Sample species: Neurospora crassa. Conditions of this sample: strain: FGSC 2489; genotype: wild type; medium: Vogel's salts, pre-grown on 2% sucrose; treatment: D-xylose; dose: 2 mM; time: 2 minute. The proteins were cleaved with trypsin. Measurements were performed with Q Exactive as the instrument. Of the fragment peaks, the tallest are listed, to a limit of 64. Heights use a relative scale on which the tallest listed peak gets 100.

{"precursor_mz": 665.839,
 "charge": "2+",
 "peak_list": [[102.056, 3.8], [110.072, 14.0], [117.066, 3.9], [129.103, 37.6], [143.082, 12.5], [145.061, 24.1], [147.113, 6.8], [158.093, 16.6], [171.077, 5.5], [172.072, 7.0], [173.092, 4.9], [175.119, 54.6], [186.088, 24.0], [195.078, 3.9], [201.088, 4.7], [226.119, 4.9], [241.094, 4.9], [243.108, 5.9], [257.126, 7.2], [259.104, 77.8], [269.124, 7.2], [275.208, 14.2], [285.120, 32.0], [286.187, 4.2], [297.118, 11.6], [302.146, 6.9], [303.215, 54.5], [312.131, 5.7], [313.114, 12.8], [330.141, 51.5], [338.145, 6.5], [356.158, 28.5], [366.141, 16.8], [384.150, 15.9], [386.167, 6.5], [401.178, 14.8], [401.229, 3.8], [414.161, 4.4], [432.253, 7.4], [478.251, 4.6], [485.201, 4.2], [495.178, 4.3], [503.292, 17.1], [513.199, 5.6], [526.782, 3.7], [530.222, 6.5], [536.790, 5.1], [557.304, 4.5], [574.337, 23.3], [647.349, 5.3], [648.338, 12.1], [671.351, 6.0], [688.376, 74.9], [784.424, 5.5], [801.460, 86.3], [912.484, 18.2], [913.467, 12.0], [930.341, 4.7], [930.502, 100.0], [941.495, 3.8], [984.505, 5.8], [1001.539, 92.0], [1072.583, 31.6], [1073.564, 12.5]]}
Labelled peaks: 102.06 (Imm-E), 117.07 (a2), 143.08 (int(AA)), 145.06 (b2), 158.09 (y1-17), 172.07 (int(GN)), 173.09 (int(AE-28)), 175.12 (y1), 186.09 (int(NA)), 201.09 (int(AE)), 241.09 (b3-18), 243.11 (int(GNA)), 257.13 (int(NAA)), 259.10 (b3), 286.19 (y2-17), 302.15 (a4), 303.22 (y2), 312.13 (b4-18), 313.11 (b4-17), 330.14 (b4), 384.15 (b5-17), 386.17 (int(NAAE)), 401.18 (b5), 401.23 (y7^2), 432.25 (y3), 503.29 (y4), 513.20 (b6-17), 530.22 (b6), 536.79 (y10^2), 557.30 (y5-17), 574.34 (y5), 671.35 (y6-17), 688.38 (y6), 801.46 (y7), 912.48 (y8-18), 913.47 (y8-17), 930.50 (y8), 984.51 (y9-17), 1001.54 (y9), 1072.58 (y10)
ID: SGNAAELNAAEKR (confidence 0.99)
Mods: none | Chemical formula: C53H91N19O21 | Share of listed intensity explained: 78% | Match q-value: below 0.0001 | Protein: Probable endonuclease LCL3 (NCU02134, Q7SE42) | Residues: 592-604 | Organism: Neurospora crassa | Observed mass: 1329.663 Da